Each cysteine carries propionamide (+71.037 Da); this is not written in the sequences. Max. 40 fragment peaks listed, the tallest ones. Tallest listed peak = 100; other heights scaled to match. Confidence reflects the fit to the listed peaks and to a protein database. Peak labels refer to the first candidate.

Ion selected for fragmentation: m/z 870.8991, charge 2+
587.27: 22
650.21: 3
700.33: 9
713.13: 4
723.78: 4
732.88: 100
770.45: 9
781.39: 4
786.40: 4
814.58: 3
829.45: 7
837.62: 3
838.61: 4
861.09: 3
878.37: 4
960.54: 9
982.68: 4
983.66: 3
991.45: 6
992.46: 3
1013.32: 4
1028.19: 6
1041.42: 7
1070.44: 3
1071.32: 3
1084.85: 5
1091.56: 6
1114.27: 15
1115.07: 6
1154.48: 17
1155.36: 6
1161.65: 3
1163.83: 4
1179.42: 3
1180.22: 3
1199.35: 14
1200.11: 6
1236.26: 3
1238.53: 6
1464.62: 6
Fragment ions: 587.27 [y5]; 700.33 [y6 +L]; 829.45 [y7 +E]; 960.54 [y8 +M]; 1091.56 [y9 +M]; 1238.53 [y10 +F]; 1464.62 [y12 +PE]; 732.88 [y12++]; 650.21 [b5]; 781.39 [b6 +M]; 1041.42 [b8 +ME]; 1154.48 [b9 +L]; 1155.36 [b9 iso1]
Match: LYPEFMMELPDAER (very strong)
Molecular formula: C78H117N17O24S2
Monoisotopic mass: 1739.7899 Da
Precursor mass error: -3.6 ppm
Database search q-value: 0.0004
Neutral mass: 1739.784 Da

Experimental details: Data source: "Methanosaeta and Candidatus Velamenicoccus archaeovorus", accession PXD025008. The sample: run type: fraction series; organism: Methanosaeta and Candidatus Velamenicoccus archaeovorus (enrichment culture); material: cells; medium: methanogenic medium with limonene as carbon source; fraction: gel slice 10. Proteins were proteolysed with trypsin. Mass spectrometer: LTQ Orbitrap Velos. Fragmentation method: CID. Fragment tolerance: 0.5 m/z.